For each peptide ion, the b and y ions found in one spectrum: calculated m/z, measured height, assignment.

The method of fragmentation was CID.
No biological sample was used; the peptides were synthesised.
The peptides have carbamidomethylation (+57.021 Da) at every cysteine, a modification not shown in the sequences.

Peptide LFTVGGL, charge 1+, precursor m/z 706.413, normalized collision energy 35
246.145 8 (y3);
261.160 6 (b2);
345.213 20 (y4);
362.207 21 (b3);
446.261 64 (y5);
461.276 30 (b4);
518.297 39 (b5);
575.319 100 (b6);
593.329 17 (y6)

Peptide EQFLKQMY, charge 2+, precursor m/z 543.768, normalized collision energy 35
182.081 45 (y1);
258.108 8 (b2);
313.122 16 (y2);
387.711 13 (b6++);
405.177 4 (b3);
415.217 21 (y6++);
441.180 11 (y3);
453.231 17 (b7++);
479.247 1 (y7++);
518.261 6 (b4);
569.275 100 (y4);
646.356 2 (b5);
682.359 25 (y5);
774.414 7 (b6);
829.428 34 (y6);
905.455 31 (b7)

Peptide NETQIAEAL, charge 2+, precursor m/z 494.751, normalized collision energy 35
203.139 47 (y2);
244.093 5 (b2);
332.182 41 (y3);
345.140 3 (b3);
403.219 80 (y4);
473.199 45 (b4);
516.303 27 (y5);
586.283 100 (b5);
644.361 3 (y6);
657.320 81 (b6);
745.409 89 (y7);
786.363 99 (b7);
857.400 85 (b8);
874.452 3 (y8)

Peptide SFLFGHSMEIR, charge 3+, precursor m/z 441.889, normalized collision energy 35
235.108 12 (b2);
288.203 1 (y2);
348.192 4 (b3);
415.203 6 (y7++);
488.737 23 (y8++);
545.279 100 (y9++)

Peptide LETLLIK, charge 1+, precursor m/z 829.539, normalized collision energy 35
243.134 6 (b2);
260.197 7 (y2);
344.182 28 (b3);
373.281 27 (y3);
457.266 54 (b4);
486.365 14 (y4);
570.350 100 (b5);
587.413 80 (y5);
683.434 35 (b6);
716.455 5 (y6)

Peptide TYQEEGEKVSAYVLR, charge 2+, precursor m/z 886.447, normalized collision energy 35
265.118 2 (b2);
288.203 4 (y2);
387.271 13 (y3);
393.177 5 (b3);
404.240 1 (y7++);
468.287 2 (y8++);
522.219 6 (b4);
550.335 16 (y4);
561.319 4 (y10++);
621.372 17 (y5);
625.841 10 (y11++);
651.262 4 (b5);
690.362 19 (y12++);
708.404 100 (y6);
754.391 38 (y13++);
807.472 72 (y7);
835.923 20 (y14++);
837.326 16 (b7);
935.567 59 (y8);
965.421 6 (b8);
1064.490 46 (b9);
1121.631 79 (y10);
1151.521 5 (b10);
1222.559 4 (b11);
1250.674 37 (y11);
1379.717 25 (y12);
1385.622 3 (b12);
1484.690 3 (b13);
1507.775 5 (y13);
1597.774 5 (b14)